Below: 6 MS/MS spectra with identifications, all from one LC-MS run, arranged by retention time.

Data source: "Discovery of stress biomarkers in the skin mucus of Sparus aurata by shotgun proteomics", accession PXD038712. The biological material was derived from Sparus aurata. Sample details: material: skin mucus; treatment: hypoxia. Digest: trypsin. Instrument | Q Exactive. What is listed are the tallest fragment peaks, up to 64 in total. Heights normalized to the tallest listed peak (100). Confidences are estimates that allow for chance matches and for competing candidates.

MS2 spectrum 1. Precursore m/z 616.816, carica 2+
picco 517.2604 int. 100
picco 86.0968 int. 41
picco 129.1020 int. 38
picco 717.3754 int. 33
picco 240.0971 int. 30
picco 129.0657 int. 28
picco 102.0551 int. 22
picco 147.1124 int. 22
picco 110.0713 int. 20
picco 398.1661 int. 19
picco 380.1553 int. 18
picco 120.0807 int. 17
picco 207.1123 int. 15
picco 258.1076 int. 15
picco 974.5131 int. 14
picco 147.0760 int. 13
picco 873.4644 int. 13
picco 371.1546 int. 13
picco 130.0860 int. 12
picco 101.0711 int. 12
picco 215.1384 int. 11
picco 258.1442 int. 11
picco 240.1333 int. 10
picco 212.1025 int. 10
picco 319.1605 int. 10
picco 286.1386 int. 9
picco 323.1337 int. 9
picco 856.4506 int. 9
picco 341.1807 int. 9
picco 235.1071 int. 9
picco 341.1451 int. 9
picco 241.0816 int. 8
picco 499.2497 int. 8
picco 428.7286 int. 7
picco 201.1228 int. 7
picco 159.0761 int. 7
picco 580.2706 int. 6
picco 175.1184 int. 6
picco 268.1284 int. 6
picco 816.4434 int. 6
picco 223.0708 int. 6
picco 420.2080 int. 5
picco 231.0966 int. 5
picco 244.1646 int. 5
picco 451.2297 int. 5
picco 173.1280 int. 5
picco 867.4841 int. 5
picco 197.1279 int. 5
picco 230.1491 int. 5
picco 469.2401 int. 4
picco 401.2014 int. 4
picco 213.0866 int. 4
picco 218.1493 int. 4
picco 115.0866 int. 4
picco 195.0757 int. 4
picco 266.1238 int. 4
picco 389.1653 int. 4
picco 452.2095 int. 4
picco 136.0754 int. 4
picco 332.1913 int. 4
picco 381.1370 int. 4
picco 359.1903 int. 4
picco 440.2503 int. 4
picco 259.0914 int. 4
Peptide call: EQTGVTVPTGDK selected as M+1
Probability: 99%
Alternatives: none in contention
Modified residues: none
Formula: C51H86N14O21
Calculated mass: 1230.6092 Da
Protein's organism: Sparus aurata
Identified fragments:
* 147.11 = y1
* 319.16 = y3
* 420.21 = y4
* 517.26 = y5
* 717.38 = y7
* 359.19 = y7(2+)
* 816.44 = y8
* 873.46 = y9
* 974.51 = y10
* 258.11 = b2
* 129.10 = y1-H2O
* 130.09 = y1-NH3
* 499.25 = y5-H2O
* 240.10 = b2-H2O
* 241.08 = b2-NH3
* 341.15 = b3-H2O
* 398.17 = b4-H2O
* 102.06 = a1
* 159.08 = TG internal
* 173.13 = VT-CO internal
* 197.13 = VP internal
* 201.12 = VT internal
* 240.13 = TGV-H2O internal
* 258.14 = TGV internal
* 371.15 = PTGD internal
* 101.07 = imm. Q

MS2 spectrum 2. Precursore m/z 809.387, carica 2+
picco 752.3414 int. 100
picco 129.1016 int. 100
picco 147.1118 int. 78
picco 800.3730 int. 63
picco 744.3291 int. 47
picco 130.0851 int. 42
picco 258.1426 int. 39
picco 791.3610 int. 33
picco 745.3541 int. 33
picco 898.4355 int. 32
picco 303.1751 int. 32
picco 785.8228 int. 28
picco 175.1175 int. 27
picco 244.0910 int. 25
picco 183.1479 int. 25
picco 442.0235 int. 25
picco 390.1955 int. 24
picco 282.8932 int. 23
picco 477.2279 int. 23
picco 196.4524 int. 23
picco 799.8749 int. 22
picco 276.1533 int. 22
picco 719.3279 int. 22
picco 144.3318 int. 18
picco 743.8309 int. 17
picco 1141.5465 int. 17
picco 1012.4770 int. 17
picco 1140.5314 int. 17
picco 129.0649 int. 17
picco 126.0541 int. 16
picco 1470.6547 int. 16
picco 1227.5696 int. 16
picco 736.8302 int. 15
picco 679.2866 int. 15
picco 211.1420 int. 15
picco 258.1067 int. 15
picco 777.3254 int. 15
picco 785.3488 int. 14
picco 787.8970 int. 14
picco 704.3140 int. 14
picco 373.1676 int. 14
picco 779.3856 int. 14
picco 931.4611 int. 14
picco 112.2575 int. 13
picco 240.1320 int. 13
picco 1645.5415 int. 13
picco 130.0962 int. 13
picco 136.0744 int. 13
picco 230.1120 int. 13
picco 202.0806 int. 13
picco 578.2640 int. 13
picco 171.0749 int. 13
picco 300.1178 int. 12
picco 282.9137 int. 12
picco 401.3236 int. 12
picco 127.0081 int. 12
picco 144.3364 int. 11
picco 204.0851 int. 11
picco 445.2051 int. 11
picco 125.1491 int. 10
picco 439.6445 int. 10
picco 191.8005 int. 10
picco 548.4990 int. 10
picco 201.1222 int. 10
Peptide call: IPTWREDNQSNEK selected as M+1
Probability: 99%
Alternatives: none in contention
Modified residues: none
Formula: C68H105N21O25
Calculated mass: 1615.7590 Da
Protein's organism: Sparus aurata
Identified fragments:
* 147.11 = y1
* 276.15 = y2
* 390.20 = y3
* 477.23 = y4
* 719.33 = y6
* 752.34 = y12(2+)
* 211.14 = b2
* 898.44 = b7
* 1012.48 = b8
* 1140.53 = b9
* 1227.57 = b10
* 1470.65 = b12
* 129.10 = y1-H2O
* 130.09 = y1-NH3
* 258.14 = y2-H2O
* 373.17 = y3-NH3
* 743.83 = y12-NH3(2+)
* 183.15 = a2
* 799.87 = p-H2O(2+)
* 800.37 = p-NH3(2+)
* 202.08 = SN internal
* 244.09 = NE internal
* 785.35 = PTWRED internal
* 744.33 = y12-NH3(2+) M+1

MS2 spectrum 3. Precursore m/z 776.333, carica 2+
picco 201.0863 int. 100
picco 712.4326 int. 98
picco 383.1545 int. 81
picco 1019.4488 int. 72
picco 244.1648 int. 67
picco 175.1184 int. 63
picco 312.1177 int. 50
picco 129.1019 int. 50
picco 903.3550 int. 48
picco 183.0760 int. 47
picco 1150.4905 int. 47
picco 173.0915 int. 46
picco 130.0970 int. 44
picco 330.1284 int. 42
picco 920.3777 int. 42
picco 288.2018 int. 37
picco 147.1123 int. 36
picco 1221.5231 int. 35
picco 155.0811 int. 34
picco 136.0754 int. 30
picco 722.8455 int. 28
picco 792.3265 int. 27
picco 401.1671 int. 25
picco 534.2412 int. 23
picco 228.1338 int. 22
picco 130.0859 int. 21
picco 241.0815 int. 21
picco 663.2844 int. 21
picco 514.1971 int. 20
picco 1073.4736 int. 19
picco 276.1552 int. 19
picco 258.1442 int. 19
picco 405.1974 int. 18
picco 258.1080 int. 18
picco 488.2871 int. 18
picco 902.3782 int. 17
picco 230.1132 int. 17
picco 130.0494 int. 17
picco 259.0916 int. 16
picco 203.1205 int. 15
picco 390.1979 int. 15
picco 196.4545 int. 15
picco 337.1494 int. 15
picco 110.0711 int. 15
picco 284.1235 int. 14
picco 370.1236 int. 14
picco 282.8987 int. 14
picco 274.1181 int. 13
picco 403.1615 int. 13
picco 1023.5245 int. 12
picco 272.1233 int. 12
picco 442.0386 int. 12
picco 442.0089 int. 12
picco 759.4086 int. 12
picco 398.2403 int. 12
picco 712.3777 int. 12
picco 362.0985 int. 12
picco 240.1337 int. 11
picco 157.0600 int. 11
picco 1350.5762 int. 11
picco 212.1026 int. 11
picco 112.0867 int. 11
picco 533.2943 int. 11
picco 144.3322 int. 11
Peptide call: EAEAMVQEEEEEK selected as M+1
Probability: 99%
Alternatives: none in contention
Modified residues: none
Formula: C62H99N15O29S
Calculated mass: 1549.6454 Da
Protein's organism: Sparus aurata
Identified fragments:
* 147.11 = y1
* 276.16 = y2
* 405.20 = y3
* 534.24 = y4
* 663.28 = y5
* 792.33 = y6
* 920.38 = y7
* 1019.45 = y8
* 1150.49 = y9
* 1221.52 = y10
* 1350.58 = y11
* 201.09 = b2
* 330.13 = b3
* 401.17 = b4
* 129.10 = y1-H2O
* 130.09 = y1-NH3
* 258.14 = y2-H2O
* 902.38 = y7-H2O
* 903.36 = y7-NH3
* 183.08 = b2-H2O
* 312.12 = b3-H2O
* 383.15 = b4-H2O
* 514.20 = b5-H2O
* 173.09 = a2
* 228.13 = VQ internal
* 230.11 = QE-CO internal
* 241.08 = EE-H2O internal
* 258.11 = QE internal
* 259.09 = EE internal
* 272.12 = AEA internal
* 403.16 = AEAM internal

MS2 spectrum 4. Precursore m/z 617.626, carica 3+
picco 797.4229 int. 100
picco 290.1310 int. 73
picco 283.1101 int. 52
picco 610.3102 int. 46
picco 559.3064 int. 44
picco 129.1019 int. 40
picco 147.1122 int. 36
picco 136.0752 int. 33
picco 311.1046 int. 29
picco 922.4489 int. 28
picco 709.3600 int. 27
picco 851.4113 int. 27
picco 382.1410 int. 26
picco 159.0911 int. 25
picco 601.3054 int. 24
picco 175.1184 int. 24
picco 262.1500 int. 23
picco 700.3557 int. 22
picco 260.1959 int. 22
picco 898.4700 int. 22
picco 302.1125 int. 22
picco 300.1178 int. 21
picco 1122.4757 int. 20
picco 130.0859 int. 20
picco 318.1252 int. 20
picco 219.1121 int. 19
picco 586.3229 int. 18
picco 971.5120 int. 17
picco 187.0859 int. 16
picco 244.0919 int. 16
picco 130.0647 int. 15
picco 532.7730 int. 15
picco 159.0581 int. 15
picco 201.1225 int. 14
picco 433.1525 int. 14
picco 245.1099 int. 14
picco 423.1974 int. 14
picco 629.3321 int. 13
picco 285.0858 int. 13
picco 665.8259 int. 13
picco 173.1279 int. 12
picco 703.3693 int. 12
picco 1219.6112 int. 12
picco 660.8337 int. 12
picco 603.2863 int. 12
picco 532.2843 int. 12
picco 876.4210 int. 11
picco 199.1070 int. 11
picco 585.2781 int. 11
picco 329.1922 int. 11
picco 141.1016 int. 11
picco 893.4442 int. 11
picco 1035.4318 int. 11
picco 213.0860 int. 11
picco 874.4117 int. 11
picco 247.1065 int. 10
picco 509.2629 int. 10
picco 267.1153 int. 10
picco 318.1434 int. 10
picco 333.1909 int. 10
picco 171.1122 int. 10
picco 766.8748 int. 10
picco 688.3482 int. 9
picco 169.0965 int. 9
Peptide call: MWDPTPSHTPAGAATPGR selected as M+1
Probability: 99%
Alternatives: none in contention
Modified residues: none
Formula: C80H120N24O25S
Calculated mass: 1848.8577 Da
Protein's organism: Sparus aurata
Identified fragments:
* 175.12 = y1
* 329.19 = y3
* 629.33 = y7
* 797.42 = y9
* 898.47 = y10
* 1219.61 = y13
* 610.31 = y13(2+)
* 660.83 = y14(2+)
* 709.36 = y15(2+)
* 766.87 = y16(2+)
* 318.13 = b2
* 433.15 = b3
* 509.26 = y11-H2O(2+)
* 601.31 = y13-H2O(2+)
* 700.36 = y15-H2O(2+)
* 300.12 = b2-H2O
* 1035.43 = b9-H2O
* 290.13 = a2
* 423.20 = TPSH internal
* 159.09 = imm. W

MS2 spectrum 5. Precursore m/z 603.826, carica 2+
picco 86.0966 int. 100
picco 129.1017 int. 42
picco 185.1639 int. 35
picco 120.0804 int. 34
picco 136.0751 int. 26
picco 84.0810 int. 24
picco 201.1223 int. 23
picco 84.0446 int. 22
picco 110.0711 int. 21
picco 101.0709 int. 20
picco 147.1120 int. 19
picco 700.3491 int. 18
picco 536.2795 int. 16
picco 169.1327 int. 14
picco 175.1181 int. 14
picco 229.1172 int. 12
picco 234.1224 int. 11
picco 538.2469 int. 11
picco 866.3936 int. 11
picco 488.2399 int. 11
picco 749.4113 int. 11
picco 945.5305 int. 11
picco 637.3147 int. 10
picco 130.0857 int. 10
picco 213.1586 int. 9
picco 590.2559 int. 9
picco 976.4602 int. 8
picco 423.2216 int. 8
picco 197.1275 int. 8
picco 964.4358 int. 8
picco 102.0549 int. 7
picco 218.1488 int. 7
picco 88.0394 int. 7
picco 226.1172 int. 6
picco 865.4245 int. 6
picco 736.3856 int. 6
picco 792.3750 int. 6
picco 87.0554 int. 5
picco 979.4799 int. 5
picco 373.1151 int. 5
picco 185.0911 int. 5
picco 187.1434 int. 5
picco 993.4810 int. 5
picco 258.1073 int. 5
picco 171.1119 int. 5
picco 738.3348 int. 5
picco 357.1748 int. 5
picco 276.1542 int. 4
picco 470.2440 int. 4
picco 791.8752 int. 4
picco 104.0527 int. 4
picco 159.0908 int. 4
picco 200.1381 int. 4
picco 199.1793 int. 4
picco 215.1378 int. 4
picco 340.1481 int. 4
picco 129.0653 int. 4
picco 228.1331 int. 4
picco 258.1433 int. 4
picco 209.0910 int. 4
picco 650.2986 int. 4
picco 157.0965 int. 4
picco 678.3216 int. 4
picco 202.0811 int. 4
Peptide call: LVQEVVDFEK selected as M+1
Probability: 99%
Alternatives: none in contention
Modified residues: none
Formula: C55H88N12O18
Calculated mass: 1204.6340 Da
Protein's organism: Sparus aurata
Identified fragments:
* 147.11 = y1
* 276.15 = y2
* 423.22 = y3
* 538.25 = y4
* 637.31 = y5
* 736.39 = y6
* 865.42 = y7
* 993.48 = y8
* 213.16 = b2
* 129.10 = y1-H2O
* 130.09 = y1-NH3
* 258.14 = y2-H2O
* 976.46 = y8-NH3
* 488.24 = y8-H2O(2+)
* 185.16 = a2
* 357.17 = VQE internal
* 84.04 = imm. E-H2O
* 84.08 = imm. K-NH3
* 86.10 = imm. L/I
* 88.04 = imm. D
* 101.07 = imm. Q
* 102.05 = imm. E
* 120.08 = imm. F

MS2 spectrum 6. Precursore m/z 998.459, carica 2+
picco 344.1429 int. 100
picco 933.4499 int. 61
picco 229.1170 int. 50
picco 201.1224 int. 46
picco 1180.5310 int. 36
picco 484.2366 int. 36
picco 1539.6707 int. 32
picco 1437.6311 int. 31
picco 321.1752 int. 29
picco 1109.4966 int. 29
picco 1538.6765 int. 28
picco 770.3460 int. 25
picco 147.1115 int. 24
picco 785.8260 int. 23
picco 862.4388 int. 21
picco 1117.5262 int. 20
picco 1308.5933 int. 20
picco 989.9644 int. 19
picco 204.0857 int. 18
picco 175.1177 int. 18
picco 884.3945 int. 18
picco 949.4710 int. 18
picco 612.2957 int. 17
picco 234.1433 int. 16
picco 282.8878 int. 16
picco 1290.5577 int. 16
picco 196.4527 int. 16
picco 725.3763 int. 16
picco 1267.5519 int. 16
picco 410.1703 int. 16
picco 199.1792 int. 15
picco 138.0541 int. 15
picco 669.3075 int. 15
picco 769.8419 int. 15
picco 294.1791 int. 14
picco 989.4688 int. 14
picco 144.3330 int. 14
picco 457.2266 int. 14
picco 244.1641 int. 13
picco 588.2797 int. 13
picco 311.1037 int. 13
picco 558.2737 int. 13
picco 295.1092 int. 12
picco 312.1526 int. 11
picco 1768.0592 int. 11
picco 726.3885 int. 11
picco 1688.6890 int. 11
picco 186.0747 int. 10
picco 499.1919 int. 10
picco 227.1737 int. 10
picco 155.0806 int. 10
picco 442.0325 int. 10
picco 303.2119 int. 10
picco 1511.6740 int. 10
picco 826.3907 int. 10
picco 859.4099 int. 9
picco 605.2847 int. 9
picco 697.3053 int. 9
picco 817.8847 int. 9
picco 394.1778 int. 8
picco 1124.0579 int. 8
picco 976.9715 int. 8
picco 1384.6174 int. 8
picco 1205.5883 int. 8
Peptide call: DLDLTEQAC[Carbamidomethyl]SHLQYSSK selected as M+1
Probability: 99%
Alternatives: none in contention
Modified residues: carbamidomethylation on C9
Formula: C83H131N23O32S
Calculated mass: 1993.9051 Da
Protein's organism: Sparus aurata
Identified fragments:
* 147.11 = y1
* 234.14 = y2
* 321.18 = y3
* 484.24 = y4
* 612.30 = y5
* 725.38 = y6
* 862.44 = y7
* 949.47 = y8
* 1109.50 = y9
* 1180.53 = y10
* 1308.59 = y11
* 1437.63 = y12
* 1538.68 = y13
* 769.84 = y13(2+)
* 826.39 = y14(2+)
* 229.12 = b2
* 344.14 = b3
* 457.23 = b4
* 558.27 = b5
* 1511.67 = b13
* 669.31 = b6-H2O
* 201.12 = a2
* 770.35 = y13(2+) M+1
* 1539.67 = y13 M+1